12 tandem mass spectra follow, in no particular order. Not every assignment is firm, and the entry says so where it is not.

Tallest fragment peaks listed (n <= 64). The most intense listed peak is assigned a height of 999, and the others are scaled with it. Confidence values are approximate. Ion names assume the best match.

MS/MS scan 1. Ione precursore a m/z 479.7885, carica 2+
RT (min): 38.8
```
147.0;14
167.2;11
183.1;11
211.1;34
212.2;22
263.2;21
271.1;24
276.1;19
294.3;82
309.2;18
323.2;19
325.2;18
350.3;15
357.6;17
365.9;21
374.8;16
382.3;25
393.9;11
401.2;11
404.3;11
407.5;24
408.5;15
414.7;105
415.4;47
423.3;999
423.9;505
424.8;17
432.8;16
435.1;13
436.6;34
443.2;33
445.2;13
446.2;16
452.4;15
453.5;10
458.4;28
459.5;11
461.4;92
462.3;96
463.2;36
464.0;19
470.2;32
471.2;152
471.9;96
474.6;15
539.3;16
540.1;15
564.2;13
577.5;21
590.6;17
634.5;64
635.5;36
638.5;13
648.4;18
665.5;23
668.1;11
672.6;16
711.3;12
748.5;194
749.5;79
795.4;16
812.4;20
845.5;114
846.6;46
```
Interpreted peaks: 294.3 y2, 407.5 y3, 577.5 y5, 634.5 y6, 748.5 y7, 845.5 y8, 423.3 y8++, 211.1 b2, 382.3 b4, 665.5 b7, 461.4 y4-NH3, 471.2 p-H2O++, 749.5 y7 isotope, 846.6 y8 isotope
Top hit: LPNGVAIFK - secure
Chemical formula: C46H75N11O11
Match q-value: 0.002

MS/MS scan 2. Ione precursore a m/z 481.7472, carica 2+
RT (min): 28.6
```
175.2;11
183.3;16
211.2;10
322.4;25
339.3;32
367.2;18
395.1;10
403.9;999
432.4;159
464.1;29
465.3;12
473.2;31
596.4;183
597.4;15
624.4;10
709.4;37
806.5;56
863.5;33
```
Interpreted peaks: 175.2 y1, 322.4 y2, 596.4 y4, 709.4 y5, 806.5 y6, 403.9 y6++, 863.5 y7, 432.4 y7++, 624.4 b6-NH3, 339.3 a4, 597.4 y4 isotope
Top hit: VGPINC(+57.02)FR - secure
Chemical formula: C42H67N13O11S
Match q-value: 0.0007

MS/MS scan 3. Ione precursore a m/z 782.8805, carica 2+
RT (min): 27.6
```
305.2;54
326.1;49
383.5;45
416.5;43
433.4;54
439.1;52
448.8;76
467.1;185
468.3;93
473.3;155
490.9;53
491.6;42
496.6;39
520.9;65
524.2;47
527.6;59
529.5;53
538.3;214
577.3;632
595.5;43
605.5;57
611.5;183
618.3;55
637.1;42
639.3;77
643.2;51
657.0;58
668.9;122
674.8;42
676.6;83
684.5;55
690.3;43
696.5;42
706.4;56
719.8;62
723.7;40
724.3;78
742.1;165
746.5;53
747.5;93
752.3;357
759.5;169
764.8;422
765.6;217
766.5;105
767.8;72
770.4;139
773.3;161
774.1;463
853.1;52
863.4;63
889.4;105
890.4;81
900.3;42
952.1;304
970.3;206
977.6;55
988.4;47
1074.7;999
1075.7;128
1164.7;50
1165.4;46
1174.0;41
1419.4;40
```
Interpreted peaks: 305.2 y3, 433.4 y4, 577.3 y6, 676.6 y7, 977.6 y10, 1074.7 y11, 611.5 y12++, 668.9 y13++, 889.4 b8, 988.4 b9, 759.5 y8-H2O, 326.1 b3-H2O, 473.3 b4-H2O, 770.4 b7-H2O, 970.3 b9-H2O, 774.1 p-H2O++, 1075.7 y11 isotope
Top hit: Q(+0.98)VDM(+15.99)PSITVGSQTGK - secure
Chemical formula: C64H109N17O26S
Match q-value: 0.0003

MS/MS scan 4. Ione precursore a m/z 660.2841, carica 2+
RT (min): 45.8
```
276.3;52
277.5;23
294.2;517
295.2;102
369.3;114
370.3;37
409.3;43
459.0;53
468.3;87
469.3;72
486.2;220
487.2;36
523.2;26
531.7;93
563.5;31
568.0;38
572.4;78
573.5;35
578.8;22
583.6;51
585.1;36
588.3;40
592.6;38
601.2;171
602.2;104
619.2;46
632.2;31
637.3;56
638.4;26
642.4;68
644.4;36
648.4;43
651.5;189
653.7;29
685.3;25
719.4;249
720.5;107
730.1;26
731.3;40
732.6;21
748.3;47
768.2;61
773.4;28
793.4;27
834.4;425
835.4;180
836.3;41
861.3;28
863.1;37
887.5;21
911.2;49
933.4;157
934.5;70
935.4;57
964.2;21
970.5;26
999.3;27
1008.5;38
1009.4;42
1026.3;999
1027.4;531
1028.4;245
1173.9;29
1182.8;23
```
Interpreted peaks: 294.2 y2, 409.3 y3, 572.4 y4, 719.4 y5, 834.4 y6, 933.4 y7, 531.7 y8++, 486.2 b4, 601.2 b5, 748.3 b6, 1026.3 b8, 369.3 b3-H2O, 468.3 b4-H2O, 731.3 b6-NH3, 1008.5 b8-H2O, 1009.4 b8-NH3, 651.5 p-H2O++, 487.2 b4 isotope, 573.5 y4 isotope, 720.5 y5 isotope, 835.4 y6 isotope, 934.5 y7 isotope, 1027.4 b8 isotope
Top hit: C(+39.99)DKVDFYDFK - favoured

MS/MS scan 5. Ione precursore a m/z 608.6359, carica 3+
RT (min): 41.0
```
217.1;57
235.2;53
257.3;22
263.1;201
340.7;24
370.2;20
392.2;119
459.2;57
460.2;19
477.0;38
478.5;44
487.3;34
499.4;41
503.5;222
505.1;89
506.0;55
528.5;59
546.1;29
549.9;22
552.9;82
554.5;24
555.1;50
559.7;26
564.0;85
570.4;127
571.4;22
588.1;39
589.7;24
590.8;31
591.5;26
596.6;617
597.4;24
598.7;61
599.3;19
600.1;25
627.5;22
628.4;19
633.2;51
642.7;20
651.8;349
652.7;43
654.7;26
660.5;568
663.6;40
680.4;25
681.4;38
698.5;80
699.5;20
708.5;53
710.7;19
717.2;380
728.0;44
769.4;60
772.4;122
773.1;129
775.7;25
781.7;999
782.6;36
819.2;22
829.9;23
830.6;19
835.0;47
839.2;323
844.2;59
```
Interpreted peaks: 257.3 y2, 499.4 y4, 570.4 y5, 698.5 y6, 769.4 y7, 503.5 y9++, 552.9 y10++, 596.6 y11++, 660.5 y12++, 717.2 y13++, 781.7 y14++, 839.2 y15++, 263.1 b2, 392.2 b3, 564.0 b10++, 728.0 b13++, 835.0 b15++, 680.4 y6-H2O, 681.4 y6-NH3, 772.4 y14-H2O++, 487.3 b4-H2O, 235.2 a2, 571.4 y5 isotope, 699.5 y6 isotope
Top hit: FDELQSVHVAQAELTH - secure
Chemical formula: C80H122N22O27
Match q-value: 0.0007

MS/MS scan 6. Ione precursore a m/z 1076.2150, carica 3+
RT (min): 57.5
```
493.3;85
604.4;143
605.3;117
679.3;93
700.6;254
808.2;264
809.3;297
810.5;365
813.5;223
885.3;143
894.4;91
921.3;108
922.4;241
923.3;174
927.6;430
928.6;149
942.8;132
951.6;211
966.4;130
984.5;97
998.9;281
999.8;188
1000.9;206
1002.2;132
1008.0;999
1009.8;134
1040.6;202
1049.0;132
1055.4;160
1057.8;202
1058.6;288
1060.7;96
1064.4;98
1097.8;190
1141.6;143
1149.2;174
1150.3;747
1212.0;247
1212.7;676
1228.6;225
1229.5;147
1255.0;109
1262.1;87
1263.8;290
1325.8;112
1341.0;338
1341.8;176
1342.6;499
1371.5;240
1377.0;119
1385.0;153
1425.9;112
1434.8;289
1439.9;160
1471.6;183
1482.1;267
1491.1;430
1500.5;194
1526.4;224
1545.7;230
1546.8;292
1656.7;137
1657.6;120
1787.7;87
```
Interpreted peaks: 700.6 y6, 813.5 y7, 927.6 y8, 1040.6 y9, 1097.8 y10, 1212.7 y11, 1325.8 y12, 1439.9 y13, 1377.0 y26++, 1064.4 b11, 1787.7 b17, 894.4 b17++, 951.6 b18++, 1008.0 b19++, 1150.3 b22++, 1434.8 b27++, 1491.1 b28++, 1141.6 b22-H2O++, 1425.9 b27-H2O++
Top hit: M(+15.99)DVISVTGASSHAVETWNIN(+0.98)GLNINQVIAR - secure
Chemical formula: C138H224N40O47S
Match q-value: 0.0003

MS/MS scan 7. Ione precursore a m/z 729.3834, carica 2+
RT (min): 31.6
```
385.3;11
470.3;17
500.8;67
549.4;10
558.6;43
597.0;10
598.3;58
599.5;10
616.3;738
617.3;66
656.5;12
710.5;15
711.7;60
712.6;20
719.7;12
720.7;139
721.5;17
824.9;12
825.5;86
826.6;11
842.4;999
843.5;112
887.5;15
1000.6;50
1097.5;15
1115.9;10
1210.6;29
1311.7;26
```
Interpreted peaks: 616.3 y6, 1000.6 y9, 500.8 y9++, 558.6 y10++, 842.4 b7, 1097.5 b10, 1210.6 b11, 1311.7 b12, 598.3 y6-H2O, 825.5 b7-NH3, 720.7 p-H2O++, 599.5 y6-H2O isotope, 617.3 y6 isotope, 826.6 b7-NH3 isotope, 843.5 b7 isotope
Top hit: NLN(+0.98)DIRDPGTLTK - uncertain; else N(+0.98)LNDIRDPGTLTK - outside chance

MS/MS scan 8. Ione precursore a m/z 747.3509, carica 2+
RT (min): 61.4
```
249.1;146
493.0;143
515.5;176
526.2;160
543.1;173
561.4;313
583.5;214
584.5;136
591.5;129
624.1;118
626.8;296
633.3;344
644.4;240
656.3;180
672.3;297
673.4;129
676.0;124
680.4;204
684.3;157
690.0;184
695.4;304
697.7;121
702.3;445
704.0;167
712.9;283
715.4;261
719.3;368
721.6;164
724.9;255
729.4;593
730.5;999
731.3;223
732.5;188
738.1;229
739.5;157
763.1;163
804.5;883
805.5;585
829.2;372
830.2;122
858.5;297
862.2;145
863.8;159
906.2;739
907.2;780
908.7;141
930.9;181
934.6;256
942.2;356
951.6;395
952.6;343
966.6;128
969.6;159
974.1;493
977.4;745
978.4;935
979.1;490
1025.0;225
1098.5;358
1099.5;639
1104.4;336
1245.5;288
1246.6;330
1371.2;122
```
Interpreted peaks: 804.5 y7, 951.6 y8, 1098.5 y9, 1245.5 y10, 249.1 b2, 543.1 b4, 1104.4 b9, 515.5 a4, 672.3 b5-H2O or y6-NH3
Top hit: TFFFFN(+0.98)GELDQK - probable
Chemical formula: C72H96N14O21
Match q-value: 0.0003

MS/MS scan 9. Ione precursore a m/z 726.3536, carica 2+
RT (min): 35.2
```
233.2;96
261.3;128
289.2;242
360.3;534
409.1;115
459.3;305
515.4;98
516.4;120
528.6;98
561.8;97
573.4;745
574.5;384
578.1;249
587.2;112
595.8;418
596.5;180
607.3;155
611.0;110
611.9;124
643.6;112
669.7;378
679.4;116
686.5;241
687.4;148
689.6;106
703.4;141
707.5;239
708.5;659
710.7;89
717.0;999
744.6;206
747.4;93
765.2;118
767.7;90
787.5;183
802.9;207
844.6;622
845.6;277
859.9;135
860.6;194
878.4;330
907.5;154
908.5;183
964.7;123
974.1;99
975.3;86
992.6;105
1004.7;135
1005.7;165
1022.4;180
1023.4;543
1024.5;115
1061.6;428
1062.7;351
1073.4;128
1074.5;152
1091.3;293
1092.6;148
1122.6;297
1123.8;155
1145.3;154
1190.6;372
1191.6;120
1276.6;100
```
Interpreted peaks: 289.2 y2, 360.3 y3, 459.3 y4, 573.4 y5, 686.5 y6, 787.5 y7, 844.6 y8, 1061.6 y10, 1190.6 y11, 595.8 y11++, 669.7 y12++, 261.3 b2, 607.3 b5, 765.2 b7, 878.4 b8, 992.6 b9, 1276.6 b12, 747.4 b7-H2O, 1074.5 b10-NH3, 233.2 a2, 717.0 p-H2O++, 845.6 y8 isotope, 1062.7 y10 isotope, 1191.6 y11 isotope
Top hit: IFEGC(+57.02)GTINVANR selected as M+1 - probable
Chemical formula: C61H99N19O20S

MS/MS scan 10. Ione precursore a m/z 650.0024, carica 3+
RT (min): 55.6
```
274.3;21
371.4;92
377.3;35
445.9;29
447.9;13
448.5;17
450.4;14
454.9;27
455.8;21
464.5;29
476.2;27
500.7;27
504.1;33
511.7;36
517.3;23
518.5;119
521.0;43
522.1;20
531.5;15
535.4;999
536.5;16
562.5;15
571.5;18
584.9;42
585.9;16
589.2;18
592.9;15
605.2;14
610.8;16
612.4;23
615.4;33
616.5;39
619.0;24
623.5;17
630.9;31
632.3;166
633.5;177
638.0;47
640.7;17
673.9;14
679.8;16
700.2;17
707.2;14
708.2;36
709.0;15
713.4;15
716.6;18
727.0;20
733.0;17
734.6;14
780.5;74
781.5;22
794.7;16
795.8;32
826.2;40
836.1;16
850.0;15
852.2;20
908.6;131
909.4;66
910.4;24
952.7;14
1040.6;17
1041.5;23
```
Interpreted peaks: 274.3 y2, 371.4 y3, 518.5 y4, 780.5 y6, 908.6 y7, 454.9 y7++, 464.5 b8++, 521.0 b9++, 584.9 b10++, 633.5 b11-H2O++, 781.5 y6 isotope
Top hit: WKDPDAITIQN(+0.98)FFPVR - probable
Chemical formula: C92H134N22O25
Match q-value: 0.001

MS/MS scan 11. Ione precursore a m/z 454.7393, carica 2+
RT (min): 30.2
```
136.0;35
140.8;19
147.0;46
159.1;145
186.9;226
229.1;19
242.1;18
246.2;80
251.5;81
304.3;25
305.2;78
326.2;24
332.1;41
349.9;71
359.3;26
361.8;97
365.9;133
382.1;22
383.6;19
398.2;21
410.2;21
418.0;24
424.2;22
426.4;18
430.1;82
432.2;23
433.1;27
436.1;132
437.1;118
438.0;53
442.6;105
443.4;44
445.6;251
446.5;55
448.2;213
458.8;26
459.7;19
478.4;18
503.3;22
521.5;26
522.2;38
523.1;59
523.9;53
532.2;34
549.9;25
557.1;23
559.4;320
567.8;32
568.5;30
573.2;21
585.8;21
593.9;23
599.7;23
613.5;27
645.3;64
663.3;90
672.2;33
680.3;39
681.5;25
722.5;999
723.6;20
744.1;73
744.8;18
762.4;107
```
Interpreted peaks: 147.0 y1, 246.2 y2, 359.3 y3, 430.1 y4, 559.4 y5, 722.5 y6, 361.8 y6++, 186.9 b2, 663.3 b6, 762.4 b7, 332.1 b3-H2O, 532.2 b5-H2O, 645.3 b6-H2O, 159.1 a2, 445.6 p-H2O++, 136.0 Y immonium, 723.6 y6 isotope
Top hit: N(+0.98)AYEALVK - secure
Chemical formula: C41H65N9O14
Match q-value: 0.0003

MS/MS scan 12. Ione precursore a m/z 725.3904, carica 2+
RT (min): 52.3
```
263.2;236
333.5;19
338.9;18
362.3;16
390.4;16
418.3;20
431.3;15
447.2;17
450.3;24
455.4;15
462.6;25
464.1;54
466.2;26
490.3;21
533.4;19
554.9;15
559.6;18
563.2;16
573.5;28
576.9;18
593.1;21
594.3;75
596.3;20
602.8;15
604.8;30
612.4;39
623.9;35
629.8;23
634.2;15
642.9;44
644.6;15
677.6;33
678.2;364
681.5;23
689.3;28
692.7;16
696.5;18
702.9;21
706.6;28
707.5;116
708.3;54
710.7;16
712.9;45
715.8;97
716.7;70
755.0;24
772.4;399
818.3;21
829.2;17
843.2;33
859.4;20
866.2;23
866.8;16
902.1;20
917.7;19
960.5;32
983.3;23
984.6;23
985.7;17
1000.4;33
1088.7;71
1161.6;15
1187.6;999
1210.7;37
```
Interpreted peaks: 263.2 y2, 490.3 y4, 772.4 y7, 1210.7 y11, 450.3 b5, 678.2 b7, 960.5 b10, 1088.7 b11, 1187.6 b12
Top hit: APAPLDIPGQQVPF - probable
Chemical formula: C68H104N16O19
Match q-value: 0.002

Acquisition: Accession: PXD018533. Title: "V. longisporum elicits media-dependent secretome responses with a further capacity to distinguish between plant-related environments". The specimen is from Verticillium longisporum. The study compares the secreted proteins (exoproteome) of the vascular plant pathogen Verticillium longisporum grown in different media, including non-plant media, pectin-rich simulated xylem medium and xylem sap extracted from Brassica napus. Pre-grown mycelium was shifted into each medium for four days, and supernatant proteins were analysed by gel-based label-free LC-MS/MS. Sample details: strain: Vl43; material: culture supernatant (exoproteome); medium: simulated xylem medium; time: 4 days in test medium after 4 days pre-culture. enzyme=trypsin. Which instrument and fragmentation? LTQ Orbitrap Velos and CID. Fragment masses are of low resolution, good to about 0.5 m/z.